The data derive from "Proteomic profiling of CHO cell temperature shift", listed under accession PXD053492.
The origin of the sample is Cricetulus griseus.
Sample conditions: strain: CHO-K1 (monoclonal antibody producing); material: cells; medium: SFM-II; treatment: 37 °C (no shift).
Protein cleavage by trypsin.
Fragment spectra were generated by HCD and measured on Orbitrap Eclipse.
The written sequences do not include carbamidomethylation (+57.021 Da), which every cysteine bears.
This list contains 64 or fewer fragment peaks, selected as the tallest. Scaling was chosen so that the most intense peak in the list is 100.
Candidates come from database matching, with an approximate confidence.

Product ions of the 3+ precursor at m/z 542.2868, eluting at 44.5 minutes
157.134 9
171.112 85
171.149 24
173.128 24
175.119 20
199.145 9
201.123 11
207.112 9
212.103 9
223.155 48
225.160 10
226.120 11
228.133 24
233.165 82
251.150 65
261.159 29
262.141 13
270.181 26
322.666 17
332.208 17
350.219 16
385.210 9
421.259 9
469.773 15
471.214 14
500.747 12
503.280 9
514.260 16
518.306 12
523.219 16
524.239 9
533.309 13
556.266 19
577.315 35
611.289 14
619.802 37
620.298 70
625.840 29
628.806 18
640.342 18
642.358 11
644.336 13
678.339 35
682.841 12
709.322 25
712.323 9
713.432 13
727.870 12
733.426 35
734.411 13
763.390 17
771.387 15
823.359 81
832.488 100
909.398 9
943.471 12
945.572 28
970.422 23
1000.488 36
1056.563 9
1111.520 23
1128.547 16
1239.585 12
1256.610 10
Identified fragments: 262.141 y2 +DK | 503.280 y4 +QI | 640.342 y5 +H | 771.387 y6 +M | 943.471 y8 +TA | 1000.488 y9 +G | 500.747 y9²⁺ | 1128.547 y10 +Q | 1256.610 y11 +Q | 628.806 y11²⁺ | 678.339 y12²⁺ +V | 727.870 y13²⁺ +V | 763.390 y14²⁺ +A | 171.112 b2 +VA | 270.181 b3 +V | 1111.520 y10-NH3 | 556.266 y10-NH3²⁺ | 1239.585 y11-NH3 | 619.802 y11-H2O²⁺ | 620.298 y11-NH3²⁺
Top hit: VAVVQQGTAMHQIDK (prob. 0.99)
Calculated monoisotopic mass: 1623.8403 Da
Error: -1.0 ppm
Share of listed intensity explained: 33%
Bonds covered: 11 of 14